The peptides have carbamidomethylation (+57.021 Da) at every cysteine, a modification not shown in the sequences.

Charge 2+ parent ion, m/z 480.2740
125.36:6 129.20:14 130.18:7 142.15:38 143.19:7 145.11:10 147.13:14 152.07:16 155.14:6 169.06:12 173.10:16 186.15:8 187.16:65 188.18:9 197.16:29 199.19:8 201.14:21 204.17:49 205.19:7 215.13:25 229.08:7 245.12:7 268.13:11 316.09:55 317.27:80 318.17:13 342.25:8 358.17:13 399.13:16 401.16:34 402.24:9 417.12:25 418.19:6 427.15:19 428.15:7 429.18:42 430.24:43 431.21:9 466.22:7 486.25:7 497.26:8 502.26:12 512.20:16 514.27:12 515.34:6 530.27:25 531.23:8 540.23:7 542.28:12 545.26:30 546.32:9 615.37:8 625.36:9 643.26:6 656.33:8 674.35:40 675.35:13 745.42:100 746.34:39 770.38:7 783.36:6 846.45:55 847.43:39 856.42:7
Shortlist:
- LTAEDILGK, probability 0.99
Modified residues: none; Molecular formula: C42H74N10O15; Calculated mass: 958.5335 Da; Share of listed intensity explained: 56%; Protein match: Isoleucine--tRNA ligase (ileS, Q10YK7); Protein's organism: Trichodesmium erythraeum; Stretches of unproven order: none
Fragment matches: 147.13 (y_1), 204.17 (y_2), 317.27 (y_3), 430.24 (y_4), 545.26 (y_5), 674.35 (y_6), 745.42 (y_7), 846.45 (y_8), 215.13 (b_2), 530.27 (b_5), 643.26 (b_6), 186.15 (y_2-H2O), 656.33 (y_6-H2O), 197.16 (b_2-H2O), 268.13 (b_3-H2O), 512.20 (b_5-H2O), 625.36 (b_6-H2O), 187.16 (a_2), 502.26 (a_5), 615.37 (a_6), 431.21 (y_4 isotope), 531.23 (b_5 isotope), 546.32 (y_5 isotope), 675.35 (y_6 isotope), 746.34 (y_7 isotope)

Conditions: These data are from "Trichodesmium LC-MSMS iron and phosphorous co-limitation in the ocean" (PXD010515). The sample was taken from Trichodesmium erythraeum IMS101. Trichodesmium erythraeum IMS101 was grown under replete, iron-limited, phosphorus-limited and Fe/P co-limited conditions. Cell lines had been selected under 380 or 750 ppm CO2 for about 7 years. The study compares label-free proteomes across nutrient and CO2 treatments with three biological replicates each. The digest was prepared with trypsin. Instrument used: Orbitrap Fusion. Fragment tolerance: 0.5 m/z.